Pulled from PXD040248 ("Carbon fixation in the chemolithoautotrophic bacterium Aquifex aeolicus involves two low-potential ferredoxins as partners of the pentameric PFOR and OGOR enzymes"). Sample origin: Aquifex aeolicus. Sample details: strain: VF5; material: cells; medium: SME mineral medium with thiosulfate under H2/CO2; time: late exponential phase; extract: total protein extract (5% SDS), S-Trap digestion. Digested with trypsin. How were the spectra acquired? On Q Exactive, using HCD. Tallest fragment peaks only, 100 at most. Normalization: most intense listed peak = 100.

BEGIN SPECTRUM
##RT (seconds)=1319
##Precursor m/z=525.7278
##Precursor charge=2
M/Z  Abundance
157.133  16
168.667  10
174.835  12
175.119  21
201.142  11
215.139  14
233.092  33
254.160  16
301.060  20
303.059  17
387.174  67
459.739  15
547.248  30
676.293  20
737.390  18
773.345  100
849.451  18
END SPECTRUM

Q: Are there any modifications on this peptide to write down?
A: No, none to report.

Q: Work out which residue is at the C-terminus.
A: R = arginine.

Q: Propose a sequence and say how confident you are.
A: YNPEENER, 0.99

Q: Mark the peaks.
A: 175.119 is y1, 547.248 is y4, 676.293 is y5, 773.345 is y6, 387.174 is y6 2+

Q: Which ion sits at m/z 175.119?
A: Peak m/z 175.119 -> y1: the last residue (R), charge 1+.

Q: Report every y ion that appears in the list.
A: y1, y4, y5 and y6.